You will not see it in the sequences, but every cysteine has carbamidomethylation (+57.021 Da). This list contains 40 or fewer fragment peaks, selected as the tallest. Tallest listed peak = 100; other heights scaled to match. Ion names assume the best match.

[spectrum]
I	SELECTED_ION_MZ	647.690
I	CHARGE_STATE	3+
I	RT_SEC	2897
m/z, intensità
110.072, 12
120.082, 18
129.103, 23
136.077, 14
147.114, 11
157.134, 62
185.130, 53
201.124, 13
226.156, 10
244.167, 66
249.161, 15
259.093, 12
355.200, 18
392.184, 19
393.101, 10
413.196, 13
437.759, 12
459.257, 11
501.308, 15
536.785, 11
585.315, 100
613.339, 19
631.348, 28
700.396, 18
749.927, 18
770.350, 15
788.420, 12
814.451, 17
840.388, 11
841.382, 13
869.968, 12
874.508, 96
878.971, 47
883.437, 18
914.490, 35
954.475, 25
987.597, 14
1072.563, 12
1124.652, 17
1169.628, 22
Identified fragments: imm(H) at 110.072; imm(F) at 120.082; y1-H2O at 129.103; imm(Y) at 136.077; y1 at 147.114; a2 at 157.134; b2 at 185.130; y2-H2O at 226.156; y2 at 244.167; int(EE) at 259.093; y3-H2O at 355.200; int(FQH) at 413.196; y7(2+) at 437.759; y4 at 501.308; int(PYIKE) at 631.348; y11(2+) at 700.396; y12(2+) at 749.927; y13(2+) at 814.451; y14-H2O(2+) at 869.968; y7 at 874.508; y14(2+) at 878.971; y15(2+) at 914.490; b8 at 954.475; y8 at 987.597; y9 at 1124.652
Rank 1: LAEEVFQHIPYIKEPK
Estimated probability: 99%
Modified residues: none
Protein's organism: Homo sapiens

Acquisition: Species: Homo sapiens. Peptide fragmentation: HCD.